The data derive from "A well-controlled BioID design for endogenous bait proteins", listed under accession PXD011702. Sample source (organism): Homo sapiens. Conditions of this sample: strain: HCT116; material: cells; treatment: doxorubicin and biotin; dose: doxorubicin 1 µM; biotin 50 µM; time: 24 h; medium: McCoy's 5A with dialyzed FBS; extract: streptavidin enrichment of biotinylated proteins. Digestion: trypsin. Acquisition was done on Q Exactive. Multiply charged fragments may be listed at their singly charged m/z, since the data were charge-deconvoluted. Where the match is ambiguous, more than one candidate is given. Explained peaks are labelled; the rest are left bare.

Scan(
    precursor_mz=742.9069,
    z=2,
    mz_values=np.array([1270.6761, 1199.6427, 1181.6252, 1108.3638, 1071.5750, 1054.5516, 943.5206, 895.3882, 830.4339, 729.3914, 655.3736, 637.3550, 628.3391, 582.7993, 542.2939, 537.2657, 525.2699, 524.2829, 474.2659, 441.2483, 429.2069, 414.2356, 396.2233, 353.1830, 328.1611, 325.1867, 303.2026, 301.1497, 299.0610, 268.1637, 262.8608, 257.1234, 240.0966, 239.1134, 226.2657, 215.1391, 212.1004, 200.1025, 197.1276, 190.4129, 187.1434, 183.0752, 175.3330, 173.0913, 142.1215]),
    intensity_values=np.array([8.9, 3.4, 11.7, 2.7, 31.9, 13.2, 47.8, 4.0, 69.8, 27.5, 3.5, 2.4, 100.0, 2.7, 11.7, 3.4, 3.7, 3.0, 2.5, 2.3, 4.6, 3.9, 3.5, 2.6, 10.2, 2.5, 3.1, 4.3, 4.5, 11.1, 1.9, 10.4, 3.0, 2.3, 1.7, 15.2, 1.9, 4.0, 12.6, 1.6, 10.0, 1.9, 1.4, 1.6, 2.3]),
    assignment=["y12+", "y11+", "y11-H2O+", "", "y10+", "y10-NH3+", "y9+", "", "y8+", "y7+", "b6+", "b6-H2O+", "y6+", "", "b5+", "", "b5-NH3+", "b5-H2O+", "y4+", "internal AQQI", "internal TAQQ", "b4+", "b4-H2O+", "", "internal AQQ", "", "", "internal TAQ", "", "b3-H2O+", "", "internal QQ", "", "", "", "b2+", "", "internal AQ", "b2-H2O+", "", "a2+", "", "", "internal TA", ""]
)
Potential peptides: {"ITAQQITTPGAQQK": 0.99}
Molecular formula: C63H109N19O22
Theoretical neutral mass: 1483.7995 Da
Matched intensity: 91%
Cleavages seen: 8 of 13
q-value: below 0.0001
Species: Homo sapiens